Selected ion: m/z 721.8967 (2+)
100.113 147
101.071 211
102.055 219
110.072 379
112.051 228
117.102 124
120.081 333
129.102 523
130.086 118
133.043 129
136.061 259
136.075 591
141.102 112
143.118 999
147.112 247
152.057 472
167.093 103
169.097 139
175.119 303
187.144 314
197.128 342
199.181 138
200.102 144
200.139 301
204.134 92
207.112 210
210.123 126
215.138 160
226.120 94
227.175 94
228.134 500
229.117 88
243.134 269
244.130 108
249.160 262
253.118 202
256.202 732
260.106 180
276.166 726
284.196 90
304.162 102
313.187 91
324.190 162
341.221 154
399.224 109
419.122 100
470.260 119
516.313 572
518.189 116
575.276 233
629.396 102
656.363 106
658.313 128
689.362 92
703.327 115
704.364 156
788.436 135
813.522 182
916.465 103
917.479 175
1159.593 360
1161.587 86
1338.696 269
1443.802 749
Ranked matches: {"[+57.0215]-LIDKEVISPDTR": 0.55, "anything else": 0.45}
Explained peaks: {"102.06": "imm E", "143.12": "a1", "175.12": "y1", "256.20": "a2", "276.17": "y2", "284.20": "b2", "399.22": "b3", "575.28": "y5", "656.36": "b5", "916.47": "y8", "1159.59": "y10"}

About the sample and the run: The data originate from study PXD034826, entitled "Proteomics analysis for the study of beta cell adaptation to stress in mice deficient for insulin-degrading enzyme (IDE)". This one is from Mus musculus. Experimental condition: strain: NOD; material: pancreatic islets. Protease for the digest: trypsin. Data were collected on timsTOF. Processing: isotope clusters collapsed and converted to charge 1; other peaks left as measured.